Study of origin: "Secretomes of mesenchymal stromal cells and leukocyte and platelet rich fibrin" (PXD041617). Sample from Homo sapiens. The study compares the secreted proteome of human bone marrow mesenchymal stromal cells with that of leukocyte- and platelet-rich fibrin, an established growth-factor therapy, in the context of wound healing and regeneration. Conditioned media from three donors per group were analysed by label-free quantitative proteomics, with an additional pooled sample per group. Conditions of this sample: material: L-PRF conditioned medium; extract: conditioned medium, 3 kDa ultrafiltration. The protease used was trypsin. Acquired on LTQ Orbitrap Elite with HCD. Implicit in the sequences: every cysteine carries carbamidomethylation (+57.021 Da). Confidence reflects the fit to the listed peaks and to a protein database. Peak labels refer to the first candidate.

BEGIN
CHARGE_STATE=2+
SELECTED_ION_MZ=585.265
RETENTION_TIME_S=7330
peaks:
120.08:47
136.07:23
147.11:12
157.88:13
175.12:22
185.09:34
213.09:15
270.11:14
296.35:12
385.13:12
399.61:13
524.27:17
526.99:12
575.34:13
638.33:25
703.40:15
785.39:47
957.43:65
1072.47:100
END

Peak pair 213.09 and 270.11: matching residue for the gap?
Measured gap 57.02 versus residue mass 57.02: a match to glycine (G).

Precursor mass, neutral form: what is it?
1168.515 Da, from (m/z − 1.00728) × 2.

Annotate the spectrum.
175.12 = y1+ +R; 524.27 = y4+ +SYV; 638.33 = y5+ +N; 785.39 = y6+ +F; 957.43 = y8+ +GD; 1072.47 = y9+ +D; 213.09 = b2+ +PD; 270.11 = b3+ +G; 385.13 = b4+ +D; 185.09 = a2+; 120.08 = immonium F; 136.07 = immonium Y

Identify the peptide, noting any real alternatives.
- PDGDFNSYVR, 0.99

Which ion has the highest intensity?
The peak at m/z 1072.47 is assigned to y9+, which represents the last 9 residues (DGDFNSYVR), charge 1+.

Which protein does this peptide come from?
Complement C4-A (C4A, P0C0L4), residues 970 to 979 (shared; other genes: 1).

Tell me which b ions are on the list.
b2, b3 and b4.